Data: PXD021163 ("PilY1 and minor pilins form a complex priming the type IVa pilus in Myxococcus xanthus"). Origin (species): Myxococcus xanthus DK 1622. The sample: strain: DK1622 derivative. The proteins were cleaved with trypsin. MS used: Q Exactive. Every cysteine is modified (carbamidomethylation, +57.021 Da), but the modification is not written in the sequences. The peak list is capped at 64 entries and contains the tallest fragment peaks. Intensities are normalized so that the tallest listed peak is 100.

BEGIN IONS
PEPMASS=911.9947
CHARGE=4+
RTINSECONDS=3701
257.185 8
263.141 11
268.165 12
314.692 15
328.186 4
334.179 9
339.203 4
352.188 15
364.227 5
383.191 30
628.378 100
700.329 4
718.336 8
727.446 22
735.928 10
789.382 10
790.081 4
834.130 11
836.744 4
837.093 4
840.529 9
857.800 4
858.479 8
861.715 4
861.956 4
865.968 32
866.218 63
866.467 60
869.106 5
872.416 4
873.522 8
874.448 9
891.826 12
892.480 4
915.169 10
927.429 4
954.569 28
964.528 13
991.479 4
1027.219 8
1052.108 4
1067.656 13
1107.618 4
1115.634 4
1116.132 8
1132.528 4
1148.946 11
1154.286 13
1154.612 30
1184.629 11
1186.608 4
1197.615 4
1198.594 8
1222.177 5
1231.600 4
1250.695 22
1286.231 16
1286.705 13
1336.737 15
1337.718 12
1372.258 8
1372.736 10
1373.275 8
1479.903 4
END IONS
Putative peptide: ALPGIDSTFATAGGGVQEEVHKGELLINLVPLKDR
Confidence: 90%
Close rivals: nothing close
Error: -2.1 ppm
Matched intensity: 64%
Cleavages seen: 13 of 34
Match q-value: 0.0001
Protein match: RND transporter, hydrophobe/amphiphile efflux-1 (HAE1) family (MXAN_2967, Q1D847)
Species: Myxococcus xanthus
Observed mass: 3643.950 Da
Order not fixed by the main ion series: A1-L2, P3-G4, I5-F9, T11-A12, G14-V16, Q17-K22, G23-L26, P31-R35
Annotation:
internal-LPG	268.165
y(5) 2+	314.692
b(4)	339.203
y(6) 2+	364.227
internal-PGID	383.191
y(5)	628.378
y(6)	727.446
y(23) 3+	834.130
y(7)	840.529
y(33) 4+	865.968
y(33) 4+ M+1	866.218
y(33) 4+ M+2	866.467
y(26) 3+	915.169
y(8)	954.569
y(9)	1067.656
y(19) 2+	1115.634
y(19) 2+ M+1	1116.132
y(33) 3+	1154.286
y(33) 3+ M+1	1154.612
y(22) 2+	1222.177
y(23) 2+	1250.695
y(25) 2+	1336.737
y(26) 2+	1372.258
y(13)	1479.903